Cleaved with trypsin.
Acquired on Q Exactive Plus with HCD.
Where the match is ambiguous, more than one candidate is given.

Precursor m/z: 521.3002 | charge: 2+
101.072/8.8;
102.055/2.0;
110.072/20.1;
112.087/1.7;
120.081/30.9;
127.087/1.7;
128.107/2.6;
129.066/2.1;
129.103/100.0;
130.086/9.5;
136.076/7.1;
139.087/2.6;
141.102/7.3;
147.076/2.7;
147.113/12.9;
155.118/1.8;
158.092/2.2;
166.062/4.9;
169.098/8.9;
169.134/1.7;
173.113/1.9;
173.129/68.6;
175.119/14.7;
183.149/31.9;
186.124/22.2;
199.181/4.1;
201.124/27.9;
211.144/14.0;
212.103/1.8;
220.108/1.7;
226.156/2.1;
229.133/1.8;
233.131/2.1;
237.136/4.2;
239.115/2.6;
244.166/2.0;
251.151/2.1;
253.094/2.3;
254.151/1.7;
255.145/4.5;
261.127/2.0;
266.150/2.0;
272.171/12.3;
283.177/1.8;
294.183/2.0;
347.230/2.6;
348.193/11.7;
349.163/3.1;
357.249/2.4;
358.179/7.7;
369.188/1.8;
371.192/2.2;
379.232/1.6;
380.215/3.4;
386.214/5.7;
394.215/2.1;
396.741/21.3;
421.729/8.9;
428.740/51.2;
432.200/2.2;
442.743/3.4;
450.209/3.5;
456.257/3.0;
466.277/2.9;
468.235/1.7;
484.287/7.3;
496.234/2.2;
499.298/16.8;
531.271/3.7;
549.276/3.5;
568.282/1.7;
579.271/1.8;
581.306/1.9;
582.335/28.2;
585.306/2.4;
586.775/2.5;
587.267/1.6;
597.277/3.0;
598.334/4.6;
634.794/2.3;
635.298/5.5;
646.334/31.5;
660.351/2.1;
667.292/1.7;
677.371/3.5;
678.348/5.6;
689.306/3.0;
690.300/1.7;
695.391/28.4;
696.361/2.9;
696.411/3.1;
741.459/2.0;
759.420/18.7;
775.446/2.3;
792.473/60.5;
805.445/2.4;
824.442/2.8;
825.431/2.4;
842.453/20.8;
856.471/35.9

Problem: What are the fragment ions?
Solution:
  175.119 y1
  272.171 y2
  386.214 y3
  499.298 y4
  646.334 y5
  759.420 y6
  380.215 y6++
  856.471 y7
  428.740 y7++
  186.124 b2
  283.177 b3
  158.092 y1-NH3
  255.145 y2-NH3
  369.188 y3-NH3
  582.335 y5-CH4SO
  792.473 y7-CH4SO
  396.741 y7-CH4SO++
  169.098 b2-NH3
  266.150 b3-NH3
  379.232 b4-NH3
  358.179 int PLM(+15.99)
  585.306 int PLM(+15.99)LN
  112.087 immonium R-NH3

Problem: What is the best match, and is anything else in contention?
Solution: GKPLM(+15.99)LNPR
Estimated confidence: very strong, 99%